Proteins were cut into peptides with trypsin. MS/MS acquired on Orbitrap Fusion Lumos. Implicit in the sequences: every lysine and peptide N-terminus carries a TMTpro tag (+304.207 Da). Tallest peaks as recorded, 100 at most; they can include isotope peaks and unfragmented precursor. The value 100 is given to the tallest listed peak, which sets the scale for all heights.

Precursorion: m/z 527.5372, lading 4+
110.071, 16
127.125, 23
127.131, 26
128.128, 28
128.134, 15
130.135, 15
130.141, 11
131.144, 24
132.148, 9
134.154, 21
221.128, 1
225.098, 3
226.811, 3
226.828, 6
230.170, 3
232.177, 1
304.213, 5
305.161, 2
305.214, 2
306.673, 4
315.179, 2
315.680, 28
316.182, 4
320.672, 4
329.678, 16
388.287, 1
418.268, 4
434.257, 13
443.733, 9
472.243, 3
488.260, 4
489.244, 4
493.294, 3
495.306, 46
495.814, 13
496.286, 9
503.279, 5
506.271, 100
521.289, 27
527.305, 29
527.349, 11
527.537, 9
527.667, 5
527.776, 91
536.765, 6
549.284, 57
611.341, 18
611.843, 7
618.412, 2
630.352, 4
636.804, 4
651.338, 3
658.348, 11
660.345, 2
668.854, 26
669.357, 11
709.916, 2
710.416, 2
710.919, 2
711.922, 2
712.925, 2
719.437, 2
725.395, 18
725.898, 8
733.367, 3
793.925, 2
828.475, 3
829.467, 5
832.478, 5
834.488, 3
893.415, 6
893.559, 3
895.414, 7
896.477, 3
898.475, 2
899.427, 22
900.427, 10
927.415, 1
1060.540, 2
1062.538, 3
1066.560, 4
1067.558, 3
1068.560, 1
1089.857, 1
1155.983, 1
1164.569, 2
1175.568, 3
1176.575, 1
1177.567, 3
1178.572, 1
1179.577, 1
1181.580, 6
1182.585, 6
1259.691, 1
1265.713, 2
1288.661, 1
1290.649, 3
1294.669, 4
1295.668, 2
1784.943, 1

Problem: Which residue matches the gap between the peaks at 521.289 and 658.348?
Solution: The step is 137.059; histidine (H) has residue mass 137.059 and matches it.

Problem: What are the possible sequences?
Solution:
1) ESHLN[Deamidated]GEAEVEKR [high, 99%]

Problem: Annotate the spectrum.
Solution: 304.213 y2++, 418.268 y4++, 611.341 y8++, 668.854 y9++, 725.395 y10++, 793.925 y11++, 434.257 b1, 521.289 b2, 658.348 b3, 329.678 b3++, 443.733 b5++, 472.243 b6++, 536.765 b7++, 636.804 b9++, 719.437 y3-NH3, 660.345 y9-NH3++, 503.279 b2-H2O, 320.672 b3-H2O++, 493.294 a2, 630.352 a3, 527.537 prec++++, 110.071 immonium H, 305.214 cleaved tag, 127.125 reporter, 127.131 reporter, 128.128 reporter, 128.134 reporter, 130.135 reporter, 130.141 reporter, 131.144 reporter, 132.148 reporter, 134.154 reporter, 611.843 y8++ isotope, 669.357 y9++ isotope, 725.898 y10++ isotope

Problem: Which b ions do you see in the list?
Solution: b1, b2, b3, b5, b6, b7 and b9.

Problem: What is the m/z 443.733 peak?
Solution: Assignment for m/z 443.733: b5++, i.e. the first 5 residues (ESHLN), charge 2+.

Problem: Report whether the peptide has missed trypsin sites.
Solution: The number of missed sites is 1: after K12.